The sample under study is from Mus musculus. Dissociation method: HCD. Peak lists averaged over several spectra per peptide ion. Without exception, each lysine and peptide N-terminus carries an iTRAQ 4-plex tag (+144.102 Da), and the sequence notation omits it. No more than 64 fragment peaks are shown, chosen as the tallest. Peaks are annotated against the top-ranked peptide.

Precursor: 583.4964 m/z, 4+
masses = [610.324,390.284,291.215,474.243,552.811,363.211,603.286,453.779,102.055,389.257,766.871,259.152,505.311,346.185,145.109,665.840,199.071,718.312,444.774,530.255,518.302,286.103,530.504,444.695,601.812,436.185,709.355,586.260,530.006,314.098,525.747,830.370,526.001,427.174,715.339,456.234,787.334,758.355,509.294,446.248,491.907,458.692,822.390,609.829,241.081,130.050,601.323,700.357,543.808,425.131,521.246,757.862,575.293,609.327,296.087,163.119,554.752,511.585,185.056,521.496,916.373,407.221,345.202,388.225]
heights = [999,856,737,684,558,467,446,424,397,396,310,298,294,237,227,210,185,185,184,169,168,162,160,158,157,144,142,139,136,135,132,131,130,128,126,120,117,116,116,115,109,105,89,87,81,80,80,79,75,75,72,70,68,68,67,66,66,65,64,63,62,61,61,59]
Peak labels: imm. E at 102.055, tag ion at 145.109, b1 at 259.152, y1 at 291.215, b2 at 346.185, y4 2+ at 389.257, y2 at 390.284, y5-H2O 2+ at 444.774, a3 at 446.248, y5 2+ at 453.779, b3-H2O at 456.234, b3 at 474.243, y3 at 505.311, y6-H2O 2+ at 509.294, y6 2+ at 518.302, y7-H3PO4 2+ at 552.811, a4 at 575.293, b4-NH3 at 586.260, b4 at 603.286, y8-H3PO4 2+ at 610.324, b5 at 718.312, b6-H3PO4 at 787.334, b7-H3PO4 at 916.373
Proposed sequence: NSQEDS(ph)EDS(ph)EEKDVK, 0.99
PTMs: phosphorylation on S6 and phosphorylation on S9
Explained intensity: 61%
Backbone bonds with an ion: 11 of 14
Protein: Nuclear ubiquitous casein and cyclin-dependent kinase substrate 1 (Nucks1, Q80XU3)